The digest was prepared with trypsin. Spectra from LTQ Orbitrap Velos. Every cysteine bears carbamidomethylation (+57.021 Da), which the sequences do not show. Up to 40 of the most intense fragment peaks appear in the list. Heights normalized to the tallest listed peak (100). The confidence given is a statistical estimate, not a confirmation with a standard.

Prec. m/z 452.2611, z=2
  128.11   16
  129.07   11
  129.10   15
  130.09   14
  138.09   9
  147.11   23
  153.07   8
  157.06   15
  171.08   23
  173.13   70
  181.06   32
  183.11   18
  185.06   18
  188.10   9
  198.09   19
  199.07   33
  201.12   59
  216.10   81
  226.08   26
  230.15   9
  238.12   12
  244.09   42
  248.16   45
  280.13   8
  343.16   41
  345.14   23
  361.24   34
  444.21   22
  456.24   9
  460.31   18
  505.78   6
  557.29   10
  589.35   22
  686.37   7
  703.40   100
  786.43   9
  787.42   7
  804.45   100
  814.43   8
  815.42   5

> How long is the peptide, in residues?
The peptide is 8 residues long.

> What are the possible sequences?
VTNEVITK
ID confidence: 0.99

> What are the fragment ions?
- y7+, 804.45
- y6+, 703.40
- int. TN, 216.10
- a2+, 173.13
- b2+, 201.12
- y2+, 248.16
- int. NE, 244.09
- int. NEV, 343.16
- y3+, 361.24
- int. NE-H2O, 226.08
- int. TNE, 345.14
- y1+, 147.11
- b4+, 444.21
- y5+, 589.35
- int. TN-H2O, 198.09
- b2-H2O+, 183.11
- y4+, 460.31
- y1-H2O+, 129.10
- y1-NH3+, 130.09
- y7-H2O+, 786.43
- int. NEVI, 456.24
- int. TN-CO, 188.10
- y2-H2O+, 230.15
- y7-NH3+, 787.42
- y6-NH3+, 686.37

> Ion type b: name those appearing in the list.
b2 and b4.